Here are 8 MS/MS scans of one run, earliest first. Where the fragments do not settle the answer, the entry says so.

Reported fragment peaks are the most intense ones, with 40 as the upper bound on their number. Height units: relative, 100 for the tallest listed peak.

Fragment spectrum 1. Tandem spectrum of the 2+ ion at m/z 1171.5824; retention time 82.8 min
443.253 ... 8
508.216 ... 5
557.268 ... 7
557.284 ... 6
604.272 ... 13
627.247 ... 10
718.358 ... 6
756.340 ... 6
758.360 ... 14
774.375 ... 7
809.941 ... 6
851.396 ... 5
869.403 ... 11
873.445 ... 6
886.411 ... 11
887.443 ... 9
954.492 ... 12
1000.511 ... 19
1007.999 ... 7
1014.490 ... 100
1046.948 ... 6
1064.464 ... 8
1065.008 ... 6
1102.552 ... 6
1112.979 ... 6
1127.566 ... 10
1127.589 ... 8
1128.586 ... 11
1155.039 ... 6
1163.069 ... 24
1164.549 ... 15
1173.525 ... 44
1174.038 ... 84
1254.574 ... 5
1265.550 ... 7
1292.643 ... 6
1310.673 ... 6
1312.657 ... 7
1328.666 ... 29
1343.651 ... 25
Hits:
#1 TLDLSNNQLSEIPAELADC[Propionamide]PK: very likely
Peak annotations:
443.253 ... 8 [b4]
508.216 ... 5 [unassigned]
557.268 ... 7 [unassigned]
557.284 ... 6 [unassigned]
604.272 ... 13 [y5]
627.247 ... 10 [unassigned]
718.358 ... 6 [unassigned]
756.340 ... 6 [unassigned]
758.360 ... 14 [b7]
774.375 ... 7 [unassigned]
809.941 ... 6 [unassigned]
851.396 ... 5 [unassigned]
869.403 ... 11 [b8-NH3]
873.445 ... 6 [unassigned]
886.411 ... 11 [b8]
887.443 ... 9 [unassigned]
954.492 ... 12 [unassigned]
1000.511 ... 19 [unassigned]
1007.999 ... 7 [unassigned]
1014.490 ... 100 [y9]
1046.948 ... 6 [unassigned]
1064.464 ... 8 [unassigned]
1065.008 ... 6 [unassigned]
1102.552 ... 6 [unassigned]
1112.979 ... 6 [unassigned]
1127.566 ... 10 [y10]
1127.589 ... 8 [unassigned]
1128.586 ... 11 [unassigned]
1155.039 ... 6 [unassigned]
1163.069 ... 24 [precursor-NH3(2+)]
1164.549 ... 15 [unassigned]
1173.525 ... 44 [unassigned]
1174.038 ... 84 [unassigned]
1254.574 ... 5 [unassigned]
1265.550 ... 7 [unassigned]
1292.643 ... 6 [unassigned]
1310.673 ... 6 [b12-H2O]
1312.657 ... 7 [unassigned]
1328.666 ... 29 [b12]
1343.651 ... 25 [y12]

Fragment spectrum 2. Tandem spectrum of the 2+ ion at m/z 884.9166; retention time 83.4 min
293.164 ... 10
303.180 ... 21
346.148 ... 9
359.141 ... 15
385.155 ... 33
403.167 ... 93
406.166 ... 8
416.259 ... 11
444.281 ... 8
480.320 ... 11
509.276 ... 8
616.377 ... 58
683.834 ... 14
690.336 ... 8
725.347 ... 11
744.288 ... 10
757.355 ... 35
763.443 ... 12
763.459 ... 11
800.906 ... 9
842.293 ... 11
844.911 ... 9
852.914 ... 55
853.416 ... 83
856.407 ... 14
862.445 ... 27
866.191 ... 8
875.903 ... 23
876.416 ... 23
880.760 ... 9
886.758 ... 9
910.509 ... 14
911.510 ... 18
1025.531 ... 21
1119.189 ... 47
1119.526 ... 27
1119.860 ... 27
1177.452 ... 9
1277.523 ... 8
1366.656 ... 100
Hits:
#1 GPTM[Oxidation]PDEDFFSLIQR: near certain
Peak annotations:
293.164 ... 10 [unassigned]
303.180 ... 21 [y2]
346.148 ... 9 [unassigned]
359.141 ... 15 [unassigned]
385.155 ... 33 [b4-H2O]
403.167 ... 93 [b4]
406.166 ... 8 [unassigned]
416.259 ... 11 [y3]
444.281 ... 8 [unassigned]
480.320 ... 11 [unassigned]
509.276 ... 8 [unassigned]
616.377 ... 58 [y5]
683.834 ... 14 [y11(2+)]
690.336 ... 8 [unassigned]
725.347 ... 11 [unassigned]
744.288 ... 10 [b7]
757.355 ... 35 [y12(2+)]
763.443 ... 12 [y6]
763.459 ... 11 [unassigned]
800.906 ... 9 [unassigned]
842.293 ... 11 [unassigned]
844.911 ... 9 [unassigned]
852.914 ... 55 [precursor-CH4SO(2+)]
853.416 ... 83 [precursor-CH4SO(2+)+i]
856.407 ... 14 [y14(2+)]
862.445 ... 27 [unassigned]
866.191 ... 8 [unassigned]
875.903 ... 23 [precursor-H2O(2+)]
876.416 ... 23 [precursor-NH3(2+)]
880.760 ... 9 [unassigned]
886.758 ... 9 [unassigned]
910.509 ... 14 [y7]
911.510 ... 18 [unassigned]
1025.531 ... 21 [y8]
1119.189 ... 47 [unassigned]
1119.526 ... 27 [unassigned]
1119.860 ... 27 [unassigned]
1177.452 ... 9 [unassigned]
1277.523 ... 8 [unassigned]
1366.656 ... 100 [y11]

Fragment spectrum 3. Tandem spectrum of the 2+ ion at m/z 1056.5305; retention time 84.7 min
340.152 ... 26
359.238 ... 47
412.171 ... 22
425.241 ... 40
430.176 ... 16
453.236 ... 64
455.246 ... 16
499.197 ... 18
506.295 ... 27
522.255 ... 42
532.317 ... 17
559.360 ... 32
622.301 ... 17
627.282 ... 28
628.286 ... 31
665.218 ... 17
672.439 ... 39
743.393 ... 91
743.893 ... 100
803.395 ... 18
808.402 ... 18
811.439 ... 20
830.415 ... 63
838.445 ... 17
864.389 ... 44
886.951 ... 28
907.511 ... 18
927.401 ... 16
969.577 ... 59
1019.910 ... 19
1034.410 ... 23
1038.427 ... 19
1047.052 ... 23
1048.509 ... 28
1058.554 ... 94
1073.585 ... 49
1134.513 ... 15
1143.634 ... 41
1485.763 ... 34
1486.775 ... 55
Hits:
#1 [Gln->pyro-Glu]-QEVIC[Propionamide]PC[Propionamide]ASSPEALTVAIR: very likely
Peak annotations:
340.152 ... 26 [b3]
359.238 ... 47 [y3]
412.171 ... 22 [unassigned]
425.241 ... 40 [a4]
430.176 ... 16 [int. PC[Propionamide]AS]
453.236 ... 64 [b4]
455.246 ... 16 [unassigned]
499.197 ... 18 [unassigned]
506.295 ... 27 [unassigned]
522.255 ... 42 [unassigned]
532.317 ... 17 [unassigned]
559.360 ... 32 [y5]
622.301 ... 17 [unassigned]
627.282 ... 28 [b5]
628.286 ... 31 [unassigned]
665.218 ... 17 [unassigned]
672.439 ... 39 [y6]
743.393 ... 91 [y14(2+)]
743.893 ... 100 [y14(2+)+i]
803.395 ... 18 [unassigned]
808.402 ... 18 [unassigned]
811.439 ... 20 [unassigned]
830.415 ... 63 [y15(2+)]
838.445 ... 17 [unassigned]
864.389 ... 44 [unassigned]
886.951 ... 28 [y16(2+)]
907.511 ... 18 [unassigned]
927.401 ... 16 [unassigned]
969.577 ... 59 [y9]
1019.910 ... 19 [unassigned]
1034.410 ... 23 [unassigned]
1038.427 ... 19 [b9-H2O]
1047.052 ... 23 [unassigned]
1048.509 ... 28 [unassigned]
1058.554 ... 94 [unassigned]
1073.585 ... 49 [unassigned]
1134.513 ... 15 [unassigned]
1143.634 ... 41 [y11]
1485.763 ... 34 [y14]
1486.775 ... 55 [y14+i]

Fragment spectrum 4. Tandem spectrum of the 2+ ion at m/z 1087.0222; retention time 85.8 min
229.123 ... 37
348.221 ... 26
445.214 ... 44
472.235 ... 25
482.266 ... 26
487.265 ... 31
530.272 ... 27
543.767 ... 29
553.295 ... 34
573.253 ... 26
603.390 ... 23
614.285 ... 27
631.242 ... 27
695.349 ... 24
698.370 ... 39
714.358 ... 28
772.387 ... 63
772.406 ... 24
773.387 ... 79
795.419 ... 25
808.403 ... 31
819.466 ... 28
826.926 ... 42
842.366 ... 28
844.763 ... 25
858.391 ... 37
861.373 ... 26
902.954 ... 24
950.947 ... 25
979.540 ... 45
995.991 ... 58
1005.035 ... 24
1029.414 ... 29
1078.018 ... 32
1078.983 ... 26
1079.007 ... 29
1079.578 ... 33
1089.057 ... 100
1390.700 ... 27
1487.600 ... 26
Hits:
#1 AGSEVEWTEDLALDLGPQSR: toss-up
Peak annotations:
229.123 ... 37 [unassigned]
348.221 ... 26 [unassigned]
445.214 ... 44 [unassigned]
472.235 ... 25 [unassigned]
482.266 ... 26 [unassigned]
487.265 ... 31 [y4]
530.272 ... 27 [unassigned]
543.767 ... 29 [unassigned]
553.295 ... 34 [unassigned]
573.253 ... 26 [b6]
603.390 ... 23 [unassigned]
614.285 ... 27 [unassigned]
631.242 ... 27 [unassigned]
695.349 ... 24 [unassigned]
698.370 ... 39 [unassigned]
714.358 ... 28 [unassigned]
772.387 ... 63 [y7]
772.406 ... 24 [unassigned]
773.387 ... 79 [unassigned]
795.419 ... 25 [unassigned]
808.403 ... 31 [unassigned]
819.466 ... 28 [unassigned]
826.926 ... 42 [unassigned]
842.366 ... 28 [b8-H2O]
844.763 ... 25 [unassigned]
858.391 ... 37 [unassigned]
861.373 ... 26 [unassigned]
902.954 ... 24 [unassigned]
950.947 ... 25 [unassigned]
979.540 ... 45 [unassigned]
995.991 ... 58 [unassigned]
1005.035 ... 24 [unassigned]
1029.414 ... 29 [unassigned]
1078.018 ... 32 [precursor-H2O(2+)]
1078.983 ... 26 [unassigned]
1079.007 ... 29 [unassigned]
1079.578 ... 33 [unassigned]
1089.057 ... 100 [unassigned]
1390.700 ... 27 [unassigned]
1487.600 ... 26 [unassigned]

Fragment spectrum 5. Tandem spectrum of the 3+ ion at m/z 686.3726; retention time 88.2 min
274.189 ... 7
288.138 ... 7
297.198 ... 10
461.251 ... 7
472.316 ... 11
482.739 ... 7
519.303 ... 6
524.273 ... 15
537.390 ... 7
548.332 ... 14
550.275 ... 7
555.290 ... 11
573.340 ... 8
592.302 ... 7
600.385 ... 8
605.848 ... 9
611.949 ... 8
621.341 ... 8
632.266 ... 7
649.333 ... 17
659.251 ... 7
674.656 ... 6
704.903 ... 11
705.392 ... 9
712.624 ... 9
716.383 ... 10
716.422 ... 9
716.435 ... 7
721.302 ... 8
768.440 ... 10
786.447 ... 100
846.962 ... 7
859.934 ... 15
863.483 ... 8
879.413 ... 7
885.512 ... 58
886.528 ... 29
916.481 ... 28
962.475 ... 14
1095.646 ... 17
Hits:
#1 VIFTGMPTDPLVGEQVVVR: very likely
Peak annotations:
274.189 ... 7 [y2]
288.138 ... 7 [unassigned]
297.198 ... 10 [unassigned]
461.251 ... 7 [unassigned]
472.316 ... 11 [y4]
482.739 ... 7 [unassigned]
519.303 ... 6 [unassigned]
524.273 ... 15 [int. PTDPL]
537.390 ... 7 [unassigned]
548.332 ... 14 [y10(2+)]
550.275 ... 7 [unassigned]
555.290 ... 11 [unassigned]
573.340 ... 8 [unassigned]
592.302 ... 7 [unassigned]
600.385 ... 8 [y5]
605.848 ... 9 [y11(2+)]
611.949 ... 8 [unassigned]
621.341 ... 8 [a6]
632.266 ... 7 [unassigned]
649.333 ... 17 [b6]
659.251 ... 7 [unassigned]
674.656 ... 6 [unassigned]
704.903 ... 11 [y13(2+)]
705.392 ... 9 [unassigned]
712.624 ... 9 [unassigned]
716.383 ... 10 [unassigned]
716.422 ... 9 [unassigned]
716.435 ... 7 [unassigned]
721.302 ... 8 [unassigned]
768.440 ... 10 [y7-H2O]
786.447 ... 100 [y7]
846.962 ... 7 [unassigned]
859.934 ... 15 [unassigned]
863.483 ... 8 [unassigned]
879.413 ... 7 [unassigned]
885.512 ... 58 [y8]
886.528 ... 29 [unassigned]
916.481 ... 28 [unassigned]
962.475 ... 14 [b9]
1095.646 ... 17 [y10]

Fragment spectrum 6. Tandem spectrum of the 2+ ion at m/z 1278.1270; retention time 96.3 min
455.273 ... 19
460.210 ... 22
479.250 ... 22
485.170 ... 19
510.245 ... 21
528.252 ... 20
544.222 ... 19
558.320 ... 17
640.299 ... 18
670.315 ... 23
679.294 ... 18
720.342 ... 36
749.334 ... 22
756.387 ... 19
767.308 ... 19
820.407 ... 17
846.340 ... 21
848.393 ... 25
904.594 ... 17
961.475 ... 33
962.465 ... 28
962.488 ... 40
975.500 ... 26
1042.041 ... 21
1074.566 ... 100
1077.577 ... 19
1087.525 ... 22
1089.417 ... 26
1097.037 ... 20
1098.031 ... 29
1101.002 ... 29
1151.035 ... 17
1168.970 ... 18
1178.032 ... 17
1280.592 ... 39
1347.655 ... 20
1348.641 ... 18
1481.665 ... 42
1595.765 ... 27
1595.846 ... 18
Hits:
#1 VADGMVFGALLPC[Propionamide]EEC[Propionamide]SGQLVFK: toss-up
Peak annotations:
455.273 ... 19 [unassigned]
460.210 ... 22 [unassigned]
479.250 ... 22 [unassigned]
485.170 ... 19 [unassigned]
510.245 ... 21 [unassigned]
528.252 ... 20 [unassigned]
544.222 ... 19 [unassigned]
558.320 ... 17 [unassigned]
640.299 ... 18 [unassigned]
670.315 ... 23 [unassigned]
679.294 ... 18 [unassigned]
720.342 ... 36 [b7]
749.334 ... 22 [unassigned]
756.387 ... 19 [unassigned]
767.308 ... 19 [unassigned]
820.407 ... 17 [unassigned]
846.340 ... 21 [unassigned]
848.393 ... 25 [b9]
904.594 ... 17 [unassigned]
961.475 ... 33 [b10]
962.465 ... 28 [unassigned]
962.488 ... 40 [unassigned]
975.500 ... 26 [unassigned]
1042.041 ... 21 [unassigned]
1074.566 ... 100 [b11]
1077.577 ... 19 [unassigned]
1087.525 ... 22 [unassigned]
1089.417 ... 26 [unassigned]
1097.037 ... 20 [unassigned]
1098.031 ... 29 [y19-H2O(2+)]
1101.002 ... 29 [unassigned]
1151.035 ... 17 [unassigned]
1168.970 ... 18 [unassigned]
1178.032 ... 17 [unassigned]
1280.592 ... 39 [unassigned]
1347.655 ... 20 [unassigned]
1348.641 ... 18 [unassigned]
1481.665 ... 42 [y12]
1595.765 ... 27 [unassigned]
1595.846 ... 18 [unassigned]

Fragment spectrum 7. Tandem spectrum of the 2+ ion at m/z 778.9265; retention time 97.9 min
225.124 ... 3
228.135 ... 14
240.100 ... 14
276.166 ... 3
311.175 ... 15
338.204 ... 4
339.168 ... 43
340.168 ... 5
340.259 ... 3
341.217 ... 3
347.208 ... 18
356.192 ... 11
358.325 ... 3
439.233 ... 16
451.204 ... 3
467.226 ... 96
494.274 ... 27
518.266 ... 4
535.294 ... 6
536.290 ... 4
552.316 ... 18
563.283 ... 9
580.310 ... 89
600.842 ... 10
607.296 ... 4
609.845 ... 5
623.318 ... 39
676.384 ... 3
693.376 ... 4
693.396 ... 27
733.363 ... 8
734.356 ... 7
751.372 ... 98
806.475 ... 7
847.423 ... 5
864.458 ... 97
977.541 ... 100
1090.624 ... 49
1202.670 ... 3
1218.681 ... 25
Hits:
#1 [Gln->pyro-Glu]-QQVQILLQEFATR: near certain
Peak annotations:
225.124 ... 3 [unassigned]
228.135 ... 14 [int. QV]
240.100 ... 14 [b2]
276.166 ... 3 [y2]
311.175 ... 15 [a3]
338.204 ... 4 [unassigned]
339.168 ... 43 [b3]
340.168 ... 5 [unassigned]
340.259 ... 3 [int. ILL]
341.217 ... 3 [int. VQI]
347.208 ... 18 [y3]
356.192 ... 11 [int. QVQ]
358.325 ... 3 [unassigned]
439.233 ... 16 [a4]
451.204 ... 3 [unassigned]
467.226 ... 96 [b4]
494.274 ... 27 [y4]
518.266 ... 4 [unassigned]
535.294 ... 6 [unassigned]
536.290 ... 4 [unassigned]
552.316 ... 18 [a5]
563.283 ... 9 [b5-NH3]
580.310 ... 89 [b5]
600.842 ... 10 [y10-H2O(2+)]
607.296 ... 4 [unassigned]
609.845 ... 5 [y10(2+)]
623.318 ... 39 [y5]
676.384 ... 3 [unassigned]
693.376 ... 4 [unassigned]
693.396 ... 27 [b6]
733.363 ... 8 [y6-H2O]
734.356 ... 7 [y6-NH3]
751.372 ... 98 [y6]
806.475 ... 7 [b7]
847.423 ... 5 [y7-NH3]
864.458 ... 97 [y7]
977.541 ... 100 [y8]
1090.624 ... 49 [y9]
1202.670 ... 3 [unassigned]
1218.681 ... 25 [y10]

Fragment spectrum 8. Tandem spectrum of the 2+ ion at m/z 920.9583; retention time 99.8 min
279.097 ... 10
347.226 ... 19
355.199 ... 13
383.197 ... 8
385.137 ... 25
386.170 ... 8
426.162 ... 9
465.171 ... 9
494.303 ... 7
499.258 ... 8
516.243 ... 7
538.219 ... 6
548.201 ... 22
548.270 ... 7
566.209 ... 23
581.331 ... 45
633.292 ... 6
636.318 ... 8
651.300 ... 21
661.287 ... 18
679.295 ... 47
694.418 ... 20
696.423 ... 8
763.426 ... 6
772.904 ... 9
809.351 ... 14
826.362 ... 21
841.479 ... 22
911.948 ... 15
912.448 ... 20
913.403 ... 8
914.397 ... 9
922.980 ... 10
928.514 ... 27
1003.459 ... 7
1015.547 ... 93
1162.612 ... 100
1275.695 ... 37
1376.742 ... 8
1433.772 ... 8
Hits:
#1 YDEGTLFSSFLSFTVK: near certain
Peak annotations:
279.097 ... 10 [b2]
347.226 ... 19 [y3]
355.199 ... 13 [unassigned]
383.197 ... 8 [unassigned]
385.137 ... 25 [unassigned]
386.170 ... 8 [unassigned]
426.162 ... 9 [unassigned]
465.171 ... 9 [unassigned]
494.303 ... 7 [y4]
499.258 ... 8 [unassigned]
516.243 ... 7 [unassigned]
538.219 ... 6 [unassigned]
548.201 ... 22 [b5-H2O]
548.270 ... 7 [unassigned]
566.209 ... 23 [b5]
581.331 ... 45 [y5]
633.292 ... 6 [unassigned]
636.318 ... 8 [unassigned]
651.300 ... 21 [a6]
661.287 ... 18 [b6-H2O]
679.295 ... 47 [b6]
694.418 ... 20 [y6]
696.423 ... 8 [unassigned]
763.426 ... 6 [unassigned]
772.904 ... 9 [y14-H2O(2+)]
809.351 ... 14 [unassigned]
826.362 ... 21 [b7]
841.479 ... 22 [y7]
911.948 ... 15 [precursor-H2O(2+)]
912.448 ... 20 [precursor-NH3(2+)]
913.403 ... 8 [b8]
914.397 ... 9 [unassigned]
922.980 ... 10 [unassigned]
928.514 ... 27 [y8]
1003.459 ... 7 [unassigned]
1015.547 ... 93 [y9]
1162.612 ... 100 [y10]
1275.695 ... 37 [y11]
1376.742 ... 8 [y12]
1433.772 ... 8 [y13]

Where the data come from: The sample under study is from Homo sapiens. Conditions of this sample: material: cerebral cortex; clinical group: chronic traumatic encephalopathy; extract: sarkosyl-insoluble fraction. Protein cleavage by trypsin. Acquisition instrument: timsTOF Pro.